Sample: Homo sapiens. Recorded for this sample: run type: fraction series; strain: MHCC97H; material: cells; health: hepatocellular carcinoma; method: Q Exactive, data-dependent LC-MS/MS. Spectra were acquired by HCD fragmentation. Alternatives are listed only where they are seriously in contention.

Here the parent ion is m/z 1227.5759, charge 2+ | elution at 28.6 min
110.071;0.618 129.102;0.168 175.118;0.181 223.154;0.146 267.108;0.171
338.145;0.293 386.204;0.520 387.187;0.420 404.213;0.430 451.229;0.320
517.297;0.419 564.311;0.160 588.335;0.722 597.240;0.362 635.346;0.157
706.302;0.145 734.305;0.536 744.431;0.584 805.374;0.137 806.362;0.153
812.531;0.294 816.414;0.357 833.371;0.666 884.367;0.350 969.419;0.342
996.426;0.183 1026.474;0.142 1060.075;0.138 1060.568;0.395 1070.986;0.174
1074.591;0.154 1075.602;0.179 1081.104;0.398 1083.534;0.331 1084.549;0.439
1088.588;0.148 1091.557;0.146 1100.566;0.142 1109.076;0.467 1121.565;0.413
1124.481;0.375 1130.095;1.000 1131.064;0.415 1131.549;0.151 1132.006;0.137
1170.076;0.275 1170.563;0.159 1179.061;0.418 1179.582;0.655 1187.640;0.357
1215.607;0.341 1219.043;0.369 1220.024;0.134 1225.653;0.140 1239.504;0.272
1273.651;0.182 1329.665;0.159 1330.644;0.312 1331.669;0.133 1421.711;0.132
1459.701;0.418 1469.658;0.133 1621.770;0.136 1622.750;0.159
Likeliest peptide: HIDC(+57.02)AHVYQN(+0.98)ENEVGVAIQEK (0.75) or HIDC(+57.02)AHVYQNEN(+0.98)EVGVAIQEK (0.10) or none of these (0.15)
The fragments leave the site open.
Peaks accounted for (first sequence):
y3+	404.213
y4+	517.297
y5+	588.335
y7+	744.431
y11+	1215.607
y12+	1330.644
y14+	1621.770
b5+	597.240
b6+	734.305
b7+	833.371
b8+	996.426
b9+	1124.481
b10+	1239.504
b15++	884.367
b17++	969.419
y1-H2O+	129.102
y3-H2O+	386.204
y3-NH3+	387.187
a2+	223.154
a6+	706.302
a7+	805.374
prec-NH3++	1219.043
H immonium	110.071